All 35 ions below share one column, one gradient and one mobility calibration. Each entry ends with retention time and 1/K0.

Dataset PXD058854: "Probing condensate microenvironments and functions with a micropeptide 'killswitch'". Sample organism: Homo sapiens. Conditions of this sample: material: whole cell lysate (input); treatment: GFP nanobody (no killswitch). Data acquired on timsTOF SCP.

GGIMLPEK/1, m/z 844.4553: 26.1 min, 1/K0 1.250
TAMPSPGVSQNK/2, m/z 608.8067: 16.9 min, 1/K0 0.916
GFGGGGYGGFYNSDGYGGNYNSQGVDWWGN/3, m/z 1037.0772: 51.9 min, 1/K0 1.016
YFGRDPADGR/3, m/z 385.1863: 14.8 min, 1/K0 0.713
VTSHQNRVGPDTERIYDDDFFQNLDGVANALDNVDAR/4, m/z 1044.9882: 52.6 min, 1/K0 0.966
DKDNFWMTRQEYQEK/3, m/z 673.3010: 26.8 min, 1/K0 0.889
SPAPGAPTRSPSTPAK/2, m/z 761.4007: 13.0 min, 1/K0 1.011
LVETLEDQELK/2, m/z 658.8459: 29.2 min, 1/K0 0.975
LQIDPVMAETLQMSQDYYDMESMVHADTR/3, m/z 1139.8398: 60.2 min, 1/K0 1.213
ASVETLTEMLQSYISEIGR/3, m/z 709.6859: 63.8 min, 1/K0 0.943
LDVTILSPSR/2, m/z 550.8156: 37.6 min, 1/K0 0.859
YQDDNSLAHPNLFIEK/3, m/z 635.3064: 36.3 min, 1/K0 0.939
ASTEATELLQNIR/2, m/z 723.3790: 39.1 min, 1/K0 1.007
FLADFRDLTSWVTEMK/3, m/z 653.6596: 60.6 min, 1/K0 0.866
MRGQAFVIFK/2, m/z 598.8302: 34.7 min, 1/K0 0.921
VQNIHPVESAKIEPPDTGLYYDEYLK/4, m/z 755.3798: 40.5 min, 1/K0 1.019
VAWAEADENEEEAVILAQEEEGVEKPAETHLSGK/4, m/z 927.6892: 42.3 min, 1/K0 1.080
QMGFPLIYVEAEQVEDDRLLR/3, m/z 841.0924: 57.5 min, 1/K0 1.055
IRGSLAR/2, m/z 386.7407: 11.3 min, 1/K0 0.771
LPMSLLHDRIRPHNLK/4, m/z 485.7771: 28.3 min, 1/K0 0.802
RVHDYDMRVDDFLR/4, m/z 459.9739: 33.0 min, 1/K0 0.799
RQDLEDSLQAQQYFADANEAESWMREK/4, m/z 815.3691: 46.1 min, 1/K0 1.003
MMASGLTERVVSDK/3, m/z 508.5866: 27.4 min, 1/K0 0.829
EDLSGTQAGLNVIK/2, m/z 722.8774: 32.5 min, 1/K0 1.001
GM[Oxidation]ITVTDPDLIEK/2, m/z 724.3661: 34.3 min, 1/K0 0.991
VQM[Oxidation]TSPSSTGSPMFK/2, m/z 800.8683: 29.6 min, 1/K0 1.027
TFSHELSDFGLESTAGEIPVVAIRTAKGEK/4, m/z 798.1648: 47.2 min, 1/K0 0.985
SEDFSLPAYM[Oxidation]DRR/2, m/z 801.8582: 35.8 min, 1/K0 1.043
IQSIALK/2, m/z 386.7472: 24.1 min, 1/K0 0.740
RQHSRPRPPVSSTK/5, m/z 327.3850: 10.6 min, 1/K0 0.652
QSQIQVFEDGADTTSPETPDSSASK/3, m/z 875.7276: 32.4 min, 1/K0 1.075
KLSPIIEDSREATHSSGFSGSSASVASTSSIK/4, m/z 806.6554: 29.6 min, 1/K0 1.090
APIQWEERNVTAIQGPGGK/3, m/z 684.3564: 32.2 min, 1/K0 0.920
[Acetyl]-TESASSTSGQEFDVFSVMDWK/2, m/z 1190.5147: 61.5 min, 1/K0 1.282
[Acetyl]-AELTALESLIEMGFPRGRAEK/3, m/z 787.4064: 63.2 min, 1/K0 0.971